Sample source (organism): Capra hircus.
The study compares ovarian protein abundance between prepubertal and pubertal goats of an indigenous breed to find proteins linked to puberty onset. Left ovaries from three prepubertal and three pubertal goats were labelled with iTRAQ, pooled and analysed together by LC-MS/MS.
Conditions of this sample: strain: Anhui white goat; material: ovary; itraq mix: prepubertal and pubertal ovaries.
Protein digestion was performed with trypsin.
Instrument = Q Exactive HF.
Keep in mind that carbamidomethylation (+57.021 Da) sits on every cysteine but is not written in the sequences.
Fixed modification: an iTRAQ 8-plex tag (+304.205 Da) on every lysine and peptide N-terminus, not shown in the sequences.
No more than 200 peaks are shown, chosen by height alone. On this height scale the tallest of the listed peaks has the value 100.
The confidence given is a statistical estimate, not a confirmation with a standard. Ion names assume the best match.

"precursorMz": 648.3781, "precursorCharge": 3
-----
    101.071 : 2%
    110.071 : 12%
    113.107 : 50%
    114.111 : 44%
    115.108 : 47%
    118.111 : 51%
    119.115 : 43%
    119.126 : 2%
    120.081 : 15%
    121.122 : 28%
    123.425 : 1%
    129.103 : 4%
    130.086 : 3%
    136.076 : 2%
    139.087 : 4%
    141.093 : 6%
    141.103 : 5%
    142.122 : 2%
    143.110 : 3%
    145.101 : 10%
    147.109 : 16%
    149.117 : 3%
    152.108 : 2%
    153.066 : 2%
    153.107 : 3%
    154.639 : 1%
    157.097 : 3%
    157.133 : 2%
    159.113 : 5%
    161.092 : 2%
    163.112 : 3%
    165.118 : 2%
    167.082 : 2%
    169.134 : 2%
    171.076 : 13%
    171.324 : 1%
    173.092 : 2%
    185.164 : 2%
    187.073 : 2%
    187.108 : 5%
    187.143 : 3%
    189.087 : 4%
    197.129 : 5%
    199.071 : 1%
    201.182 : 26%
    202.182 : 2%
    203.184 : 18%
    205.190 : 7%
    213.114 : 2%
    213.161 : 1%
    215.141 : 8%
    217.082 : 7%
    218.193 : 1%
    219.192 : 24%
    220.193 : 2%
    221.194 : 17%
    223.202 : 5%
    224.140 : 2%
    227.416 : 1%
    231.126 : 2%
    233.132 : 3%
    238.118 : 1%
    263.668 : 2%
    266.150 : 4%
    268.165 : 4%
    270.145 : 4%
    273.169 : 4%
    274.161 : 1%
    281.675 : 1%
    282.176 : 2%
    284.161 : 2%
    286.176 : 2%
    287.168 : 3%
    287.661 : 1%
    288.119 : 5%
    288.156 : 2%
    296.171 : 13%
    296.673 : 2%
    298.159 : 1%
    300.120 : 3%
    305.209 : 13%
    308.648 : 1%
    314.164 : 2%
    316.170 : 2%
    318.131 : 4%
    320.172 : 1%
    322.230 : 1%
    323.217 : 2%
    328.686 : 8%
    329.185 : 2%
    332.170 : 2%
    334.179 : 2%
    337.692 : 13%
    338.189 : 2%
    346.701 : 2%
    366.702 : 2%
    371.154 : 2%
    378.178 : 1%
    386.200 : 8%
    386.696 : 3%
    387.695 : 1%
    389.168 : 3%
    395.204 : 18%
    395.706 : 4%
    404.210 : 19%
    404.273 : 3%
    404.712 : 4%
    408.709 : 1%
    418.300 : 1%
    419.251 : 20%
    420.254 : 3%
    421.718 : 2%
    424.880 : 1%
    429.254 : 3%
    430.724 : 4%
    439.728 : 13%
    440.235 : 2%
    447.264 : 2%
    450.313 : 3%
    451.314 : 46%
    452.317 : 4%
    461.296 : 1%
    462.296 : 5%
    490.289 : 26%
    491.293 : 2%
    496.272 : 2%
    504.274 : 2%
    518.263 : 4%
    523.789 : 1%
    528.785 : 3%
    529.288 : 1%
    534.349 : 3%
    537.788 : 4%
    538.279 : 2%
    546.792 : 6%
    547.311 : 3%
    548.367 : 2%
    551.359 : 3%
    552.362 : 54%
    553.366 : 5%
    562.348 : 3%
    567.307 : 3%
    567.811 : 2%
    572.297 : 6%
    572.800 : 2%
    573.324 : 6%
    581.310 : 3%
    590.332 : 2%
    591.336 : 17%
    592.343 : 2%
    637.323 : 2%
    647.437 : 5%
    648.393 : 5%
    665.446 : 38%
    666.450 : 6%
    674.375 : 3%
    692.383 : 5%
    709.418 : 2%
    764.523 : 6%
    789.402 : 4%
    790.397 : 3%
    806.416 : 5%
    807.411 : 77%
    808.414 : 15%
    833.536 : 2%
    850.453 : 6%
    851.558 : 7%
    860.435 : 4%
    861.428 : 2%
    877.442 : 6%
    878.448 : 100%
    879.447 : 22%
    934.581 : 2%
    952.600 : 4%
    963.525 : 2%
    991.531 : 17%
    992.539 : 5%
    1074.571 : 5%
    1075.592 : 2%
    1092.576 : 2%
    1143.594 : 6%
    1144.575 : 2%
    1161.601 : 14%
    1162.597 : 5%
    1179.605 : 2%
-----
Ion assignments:
451.314 → y1
552.362 → y2
665.446 → y3
952.600 → y6
419.251 → b1
490.289 → b2
591.336 → b3
692.383 → b4
807.411 → b5
878.448 → b6
991.531 → b7
1092.576 → b8
1179.605 → b9
534.349 → y2-H2O
647.437 → y3-H2O
833.536 → y5-H2O
934.581 → y6-H2O
573.324 → b3-H2O
674.375 → b4-H2O
789.402 → b5-H2O
860.435 → b6-H2O
861.428 → b6-NH3
1074.571 → b8-H2O
1161.601 → b9-H2O
462.296 → a2
850.453 → a6
159.113 → int SV-CO
161.092 → int TS-CO
171.076 → int TS-H2O
173.092 → int AT
187.108 → int SV
189.087 → int TS
199.071 → int TD-H2O
217.082 → int TD
268.165 → int ALT-H2O
270.145 → int TSV-H2O
286.176 → int ALT
288.119 → int TDA
288.156 → int TSV
305.209 → whole tag
113.107 → reporter
114.111 → reporter
115.108 → reporter
118.111 → reporter
119.115 → reporter
121.122 → reporter
420.254 → b1 isotope
452.317 → y1 isotope
491.293 → b2 isotope
553.366 → y2 isotope
592.343 → b3 isotope
666.450 → y3 isotope
808.414 → b5 isotope
879.447 → b6 isotope
992.539 → b7 isotope
1162.597 → b9-H2O isotope
Best candidate: NATTDALTSVLTK, 99%
Modified residues: only the fixed ones
Precursor mass error: -3.7 ppm
Matched intensity: 62%
Residues the ladder does not order: none